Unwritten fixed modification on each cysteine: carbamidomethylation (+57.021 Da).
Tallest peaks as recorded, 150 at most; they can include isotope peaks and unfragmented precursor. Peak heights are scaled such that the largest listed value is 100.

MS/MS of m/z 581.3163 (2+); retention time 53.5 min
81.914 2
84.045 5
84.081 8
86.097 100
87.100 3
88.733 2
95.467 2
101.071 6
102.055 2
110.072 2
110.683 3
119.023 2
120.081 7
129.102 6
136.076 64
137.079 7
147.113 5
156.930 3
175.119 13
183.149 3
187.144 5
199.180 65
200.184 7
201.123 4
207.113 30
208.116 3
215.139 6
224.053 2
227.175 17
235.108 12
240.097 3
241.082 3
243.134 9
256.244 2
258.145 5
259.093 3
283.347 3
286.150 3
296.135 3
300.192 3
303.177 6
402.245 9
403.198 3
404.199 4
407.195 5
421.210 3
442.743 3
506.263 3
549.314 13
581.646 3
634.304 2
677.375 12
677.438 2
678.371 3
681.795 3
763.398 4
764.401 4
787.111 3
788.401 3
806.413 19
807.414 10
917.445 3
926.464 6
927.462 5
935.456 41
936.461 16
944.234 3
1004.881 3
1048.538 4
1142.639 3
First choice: IIEEQFVQR (very strong, 99%)
Calculated monoisotopic mass: 1160.6190 Da
Matched intensity: 61%
Protein: Very long-chain specific acyl-CoA dehydrogenase, mitochondrial (acadvl, A0A8C4NIA6)
Taxon: Dicentrarchus labrax
Interpreted peaks: 84.045 is immonium E-H2O, 86.097 is immonium L/I, 87.100 is immonium L/I iso1, 101.071 is immonium Q, 102.055 is immonium E, 120.081 is immonium F, 175.119 is y1+, 199.180 is a2+, 200.184 is a2+ iso1, 215.139 is int. IE-CO, 227.175 is b2+, 241.082 is int. EE-H2O, 243.134 is int. IE, 259.093 is int. EE, 286.150 is y2-NH3+, 303.177 is y2+, 402.245 is y3+, 549.314 is y4+, 677.375 is y5+, 788.401 is y6-H2O+, 806.413 is y6+, 807.414 is y6+ iso1, 917.445 is y7-H2O+, 935.456 is y7+, 936.461 is y7+ iso1, 1048.538 is y8+

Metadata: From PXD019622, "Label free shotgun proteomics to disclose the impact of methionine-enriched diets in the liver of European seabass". Sample origin: Dicentrarchus labrax. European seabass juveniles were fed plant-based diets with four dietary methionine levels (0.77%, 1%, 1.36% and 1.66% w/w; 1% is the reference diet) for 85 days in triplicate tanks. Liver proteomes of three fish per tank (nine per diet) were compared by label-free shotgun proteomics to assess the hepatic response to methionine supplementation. Conditions of this sample: material: liver; time: 85 days of feeding. Proteolysis was carried out with trypsin. The instrument was Q Exactive.